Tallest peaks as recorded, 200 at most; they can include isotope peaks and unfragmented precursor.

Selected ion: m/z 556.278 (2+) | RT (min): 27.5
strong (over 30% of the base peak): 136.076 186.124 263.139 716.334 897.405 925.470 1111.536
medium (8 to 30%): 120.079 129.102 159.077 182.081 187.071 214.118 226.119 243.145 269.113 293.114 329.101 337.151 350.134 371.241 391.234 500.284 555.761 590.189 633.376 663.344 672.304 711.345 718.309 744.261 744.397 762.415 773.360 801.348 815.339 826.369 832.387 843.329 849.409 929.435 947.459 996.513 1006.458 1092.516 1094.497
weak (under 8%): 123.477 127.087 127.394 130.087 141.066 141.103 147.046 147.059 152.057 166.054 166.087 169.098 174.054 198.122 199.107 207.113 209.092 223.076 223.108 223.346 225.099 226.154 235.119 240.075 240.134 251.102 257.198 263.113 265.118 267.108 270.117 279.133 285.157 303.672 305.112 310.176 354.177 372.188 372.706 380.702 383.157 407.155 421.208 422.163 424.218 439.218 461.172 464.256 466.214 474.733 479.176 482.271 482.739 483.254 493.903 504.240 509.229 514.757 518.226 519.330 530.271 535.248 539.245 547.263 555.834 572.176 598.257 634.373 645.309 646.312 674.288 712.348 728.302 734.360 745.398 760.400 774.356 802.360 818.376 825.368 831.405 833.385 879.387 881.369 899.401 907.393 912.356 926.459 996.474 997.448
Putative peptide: DAYENKKPF, probability 99%
Modifications: none
Molecular formula: C51H74N12O16
Calculated monoisotopic mass: 1110.5346 Da
Protein: Tryptophan--tRNA ligase, cytoplasmic (WARS1, P23381)
Residues: 148-156
Species: Homo sapiens
Observed mass: 1110.541 Da
Order not shown by the fragments: none
Peak identities:
  1111.54 p
  136.08 immonium Y
  263.14 y2
  925.47 y7
  159.08 a2
  996.51 y8
  929.44 b8-NH3
  849.41 b7
  762.42 y6
  633.38 y5
  187.07 b2
  500.28 int. ENKK
  744.40 y6-H2O
  391.23 y3
  120.08 immonium F
  350.13 b3
  371.24 int. NKK
  832.39 b7-NH3
  372.71 y6-H2O²⁺
  535.25 int. YENK
  166.09 y1
  407.16 int. YEN
  479.18 b4
  461.17 b4-H2O
  519.33 y4
  372.19 int. ENK
  831.41 b7-H2O
  354.18 int. ENK-H2O
  547.26 p-H2O²⁺
  833.39 b7-NH3 iso1
  745.40 y6-H2O iso1

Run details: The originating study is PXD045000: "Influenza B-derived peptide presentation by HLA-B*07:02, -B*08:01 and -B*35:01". The biological material was derived from Homo sapiens. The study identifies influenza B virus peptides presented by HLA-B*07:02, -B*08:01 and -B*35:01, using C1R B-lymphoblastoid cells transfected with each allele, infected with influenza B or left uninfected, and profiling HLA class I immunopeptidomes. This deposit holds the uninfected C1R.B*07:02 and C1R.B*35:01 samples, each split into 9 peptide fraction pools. Sample conditions: strain: C1R.B*35:01; material: B-lymphoblastoid cells; genotype: transfected with HLA-B*35:01; treatment: uninfected; extract: HLA class I peptides immunopurified with W6/32 antibody; fraction: pool 1. The experiment did not involve protease digestion of the sample. The experiment used Q Exactive as its mass spectrometer.